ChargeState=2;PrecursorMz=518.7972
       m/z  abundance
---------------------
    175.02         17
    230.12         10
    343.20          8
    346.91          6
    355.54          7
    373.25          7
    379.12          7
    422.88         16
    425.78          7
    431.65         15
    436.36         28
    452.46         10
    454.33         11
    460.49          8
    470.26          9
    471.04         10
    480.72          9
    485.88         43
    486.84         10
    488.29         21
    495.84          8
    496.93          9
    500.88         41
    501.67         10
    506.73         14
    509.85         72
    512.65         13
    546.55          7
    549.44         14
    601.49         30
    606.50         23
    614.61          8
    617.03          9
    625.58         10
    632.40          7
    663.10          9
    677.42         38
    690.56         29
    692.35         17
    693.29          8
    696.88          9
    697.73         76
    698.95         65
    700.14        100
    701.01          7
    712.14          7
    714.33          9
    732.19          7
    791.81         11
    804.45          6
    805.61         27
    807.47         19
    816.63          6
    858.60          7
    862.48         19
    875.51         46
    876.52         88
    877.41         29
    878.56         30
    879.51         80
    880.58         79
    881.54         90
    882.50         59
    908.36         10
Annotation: 509.85 (precursor-18(2+)); 677.42 (b4); 601.49 (y6); 436.36 (b1); 805.61 (b5); 606.50 (b3); 488.29 (y5); 862.48 (b6); 175.02 (y1); 549.44 (b2); 343.20 (y3-17)
Proposed peptide: (+304.21)-MLGAQGR (very high)
Modified residues: a TMTpro tag on the N-terminus | Chemical formula: C37[13C]7H78N12[15N]2O12S | Precursor mass error: -2.1 ppm | Explained intensity: 19% | Neutral mass: 1035.580 Da | Residues the ladder does not order: none

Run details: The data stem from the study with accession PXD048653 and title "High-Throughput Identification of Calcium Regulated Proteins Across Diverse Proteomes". The sample was sourced from Homo sapiens. Recorded for this sample: strain: HEK293T; material: cell lysate, soluble fraction after heating; treatment: thermal gradient 42-62 °C (PISA); fraction: 3. The proteins underwent trypsin digestion. Instrument and fragmentation method: Orbitrap Eclipse, CID. Fragment tolerance: 0.5 m/z.